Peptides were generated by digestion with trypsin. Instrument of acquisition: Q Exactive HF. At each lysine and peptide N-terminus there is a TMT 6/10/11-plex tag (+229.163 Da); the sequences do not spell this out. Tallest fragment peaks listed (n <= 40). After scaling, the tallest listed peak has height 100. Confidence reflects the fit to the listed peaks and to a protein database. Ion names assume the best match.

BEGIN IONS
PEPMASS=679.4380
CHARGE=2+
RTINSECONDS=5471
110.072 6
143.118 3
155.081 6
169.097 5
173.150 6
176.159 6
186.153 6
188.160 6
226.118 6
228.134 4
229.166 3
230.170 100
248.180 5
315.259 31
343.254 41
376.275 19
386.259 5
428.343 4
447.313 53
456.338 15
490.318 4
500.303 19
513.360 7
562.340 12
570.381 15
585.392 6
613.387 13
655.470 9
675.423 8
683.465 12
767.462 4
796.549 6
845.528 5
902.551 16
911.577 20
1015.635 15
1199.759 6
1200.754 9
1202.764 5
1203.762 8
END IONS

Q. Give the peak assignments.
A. {"376.28": "y1", "447.31": "y2", "562.34": "y3", "675.42": "y4", "845.53": "y6", "902.55": "y7", "1015.64": "y8", "343.25": "b1", "456.34": "b2", "513.36": "b3", "570.38": "b4", "683.47": "b5", "796.55": "b6", "911.58": "b7", "315.26": "a1", "428.34": "a2", "655.47": "a5", "228.13": "internal-IGG", "230.17": "tag ion"}

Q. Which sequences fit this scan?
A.
1. IIGGLLDAK (99%)

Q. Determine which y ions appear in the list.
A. y1, y2, y3, y4, y6, y7 and y8.

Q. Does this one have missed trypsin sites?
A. None present.

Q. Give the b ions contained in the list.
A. b1, b2, b3, b4, b5, b6 and b7.